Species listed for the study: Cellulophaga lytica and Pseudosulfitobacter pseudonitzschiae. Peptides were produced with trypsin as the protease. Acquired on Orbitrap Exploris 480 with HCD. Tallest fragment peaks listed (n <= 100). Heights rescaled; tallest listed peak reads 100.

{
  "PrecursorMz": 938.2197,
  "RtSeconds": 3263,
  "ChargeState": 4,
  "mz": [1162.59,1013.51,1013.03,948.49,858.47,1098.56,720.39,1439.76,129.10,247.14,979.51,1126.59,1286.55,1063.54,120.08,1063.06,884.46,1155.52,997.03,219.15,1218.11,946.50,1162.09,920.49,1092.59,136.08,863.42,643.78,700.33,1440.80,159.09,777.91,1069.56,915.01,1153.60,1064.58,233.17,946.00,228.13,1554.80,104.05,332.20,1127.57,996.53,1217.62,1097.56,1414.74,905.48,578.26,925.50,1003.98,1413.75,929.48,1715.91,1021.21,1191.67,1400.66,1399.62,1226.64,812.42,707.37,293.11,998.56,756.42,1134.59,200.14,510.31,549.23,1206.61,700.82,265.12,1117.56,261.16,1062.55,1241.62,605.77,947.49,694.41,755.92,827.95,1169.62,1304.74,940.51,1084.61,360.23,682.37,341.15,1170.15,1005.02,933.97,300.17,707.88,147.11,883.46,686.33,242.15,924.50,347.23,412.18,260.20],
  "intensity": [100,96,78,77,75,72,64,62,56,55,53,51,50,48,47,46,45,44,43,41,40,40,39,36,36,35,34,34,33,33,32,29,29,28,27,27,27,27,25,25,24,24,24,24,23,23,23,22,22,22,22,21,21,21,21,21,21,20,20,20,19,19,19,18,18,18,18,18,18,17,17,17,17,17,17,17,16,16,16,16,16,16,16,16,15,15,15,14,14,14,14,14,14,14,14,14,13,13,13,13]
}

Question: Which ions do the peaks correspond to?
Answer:
1013.03,y18^2
948.49,y17^2
720.39,y12^2
1439.76,y12
129.10,y1-H2O
1126.59,y20^2
1286.55,b10
884.46,y15^2
1155.52,b9
136.08,Y immonium
863.42,b7
643.78,b10^2
700.33,b11^2
159.09,W immonium
777.91,y13^2
1069.56,y19^2
1554.80,y13
104.05,M immonium
578.26,b9^2
1399.62,b11
293.11,b2
549.23,b5
265.12,a2
1117.56,y20-H2O^2
694.41,y6
933.97,prec-NH3^4
147.11,y1
347.23,y3
260.20,y2

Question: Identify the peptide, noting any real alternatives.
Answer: YENAAKWYEMLVNLEGANVDPEEVYKYALSLK
Confidence: secure, 99%
Other candidates: none close

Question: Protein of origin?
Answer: OmpA/MotB domain protein (Celly_0087, F0RFW2, Cellulophaga lytica), residues 70 to 101.